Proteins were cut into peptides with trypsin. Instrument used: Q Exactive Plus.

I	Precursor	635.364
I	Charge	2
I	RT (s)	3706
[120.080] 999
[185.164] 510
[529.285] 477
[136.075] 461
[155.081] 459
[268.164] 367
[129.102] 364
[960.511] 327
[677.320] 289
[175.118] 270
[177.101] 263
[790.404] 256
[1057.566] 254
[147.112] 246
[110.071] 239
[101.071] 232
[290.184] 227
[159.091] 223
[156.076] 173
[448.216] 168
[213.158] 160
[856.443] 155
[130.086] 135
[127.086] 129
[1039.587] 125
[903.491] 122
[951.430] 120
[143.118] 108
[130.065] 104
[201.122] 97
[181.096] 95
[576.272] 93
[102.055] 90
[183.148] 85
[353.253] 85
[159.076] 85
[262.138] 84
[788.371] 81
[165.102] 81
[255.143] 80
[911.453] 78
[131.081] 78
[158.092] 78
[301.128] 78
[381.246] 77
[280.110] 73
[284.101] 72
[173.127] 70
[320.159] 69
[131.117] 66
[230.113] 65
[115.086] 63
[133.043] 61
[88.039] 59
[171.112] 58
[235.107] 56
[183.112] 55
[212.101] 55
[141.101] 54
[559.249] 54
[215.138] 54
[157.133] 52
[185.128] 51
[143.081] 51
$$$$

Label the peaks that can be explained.
imm D at 88.039, imm Q at 101.071, y1-H2O+ at 129.102, y1-NH3+ at 130.086, y1+ at 147.112, imm W at 159.091, a2+ at 185.164, b2+ at 213.158, y2+ at 262.138, internal LPG at 268.164, internal LPGL at 381.246, y3+ at 448.216, y9++ at 529.285, y4-NH3+ at 559.249, y4+ at 576.272, y5+ at 677.320, y6+ at 790.404, y7+ at 903.491, y8+ at 960.511, y9+ at 1057.566

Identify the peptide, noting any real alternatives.
VLPGLLTQWDK
Confidence in the match: 99%

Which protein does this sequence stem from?
Nitronate monooxygenase (PTTT1_LOCUS27534, A0A8J9S8U5), residues 275 to 285.

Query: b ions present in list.
b2.